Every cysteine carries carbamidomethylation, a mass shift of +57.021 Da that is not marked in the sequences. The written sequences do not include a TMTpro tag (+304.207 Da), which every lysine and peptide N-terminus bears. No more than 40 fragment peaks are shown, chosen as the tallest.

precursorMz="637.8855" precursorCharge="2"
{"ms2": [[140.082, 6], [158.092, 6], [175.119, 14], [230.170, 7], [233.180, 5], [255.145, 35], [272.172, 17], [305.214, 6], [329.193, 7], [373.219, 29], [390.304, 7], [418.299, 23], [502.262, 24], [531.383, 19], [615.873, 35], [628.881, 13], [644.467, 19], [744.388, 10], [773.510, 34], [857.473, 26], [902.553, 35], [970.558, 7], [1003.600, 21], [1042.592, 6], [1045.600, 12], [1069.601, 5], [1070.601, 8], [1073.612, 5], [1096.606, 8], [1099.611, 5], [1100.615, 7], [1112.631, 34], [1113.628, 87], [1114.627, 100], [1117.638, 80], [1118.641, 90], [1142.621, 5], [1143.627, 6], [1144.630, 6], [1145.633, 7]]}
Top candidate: LLLEETPR
Estimated confidence: secure
Calculated mass: 1273.7566 Da | Intensity explained: 38% | Cleavages seen: 7 of 7 | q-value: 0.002
Explained peaks:
- y1, 175.119
- y2, 272.172
- y3, 373.219
- y4, 502.262
- y6, 744.388
- y7, 857.473
- b1, 418.299
- b2, 531.383
- b3, 644.467
- b4, 773.510
- b5, 902.553
- b6, 1003.600
- y1-NH3, 158.092
- y2-NH3, 255.145
- a1, 390.304
- prec-H2O 2+, 628.881
- whole tag, 305.214

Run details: The sample was sourced from Mus musculus. Experimental condition: extract: streptavidin-enriched biotinylated proteins; fraction: fraction 4. Protease: trypsin. Dissociation method: HCD.